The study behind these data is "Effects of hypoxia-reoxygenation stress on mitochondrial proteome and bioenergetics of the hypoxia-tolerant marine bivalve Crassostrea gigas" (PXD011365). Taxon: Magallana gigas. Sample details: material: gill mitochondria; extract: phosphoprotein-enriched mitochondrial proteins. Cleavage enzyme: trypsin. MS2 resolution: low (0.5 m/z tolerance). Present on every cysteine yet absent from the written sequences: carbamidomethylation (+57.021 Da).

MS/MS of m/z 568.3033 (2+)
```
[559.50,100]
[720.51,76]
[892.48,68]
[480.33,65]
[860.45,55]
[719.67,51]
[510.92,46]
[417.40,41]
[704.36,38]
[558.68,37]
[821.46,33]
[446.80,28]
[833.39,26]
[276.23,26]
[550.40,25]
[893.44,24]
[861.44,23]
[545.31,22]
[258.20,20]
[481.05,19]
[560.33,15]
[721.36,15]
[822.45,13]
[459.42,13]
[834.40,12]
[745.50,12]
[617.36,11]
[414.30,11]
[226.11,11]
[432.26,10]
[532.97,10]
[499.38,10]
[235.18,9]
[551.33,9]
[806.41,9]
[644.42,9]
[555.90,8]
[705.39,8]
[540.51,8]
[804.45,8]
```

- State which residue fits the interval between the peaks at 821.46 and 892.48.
  For a gap of 71.02, the match is alanine (A), with residue mass 71.04.

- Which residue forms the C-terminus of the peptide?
  K (lysine).

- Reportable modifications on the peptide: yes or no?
  Modifications to report: none.

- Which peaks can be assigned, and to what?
  226.11: b2-H2O
258.20: y2-H2O
276.23: y2
446.80: y8++
510.92: y9++
559.50: precursor-H2O++
617.36: y5
745.50: b7
804.45: y7-NH3
821.46: y7
822.45: y7 iso1
860.45: b8
861.44: b8 iso1
892.48: y8
893.44: y8 iso1

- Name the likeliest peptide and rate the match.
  {"DKAGFLLDEK": "secure"}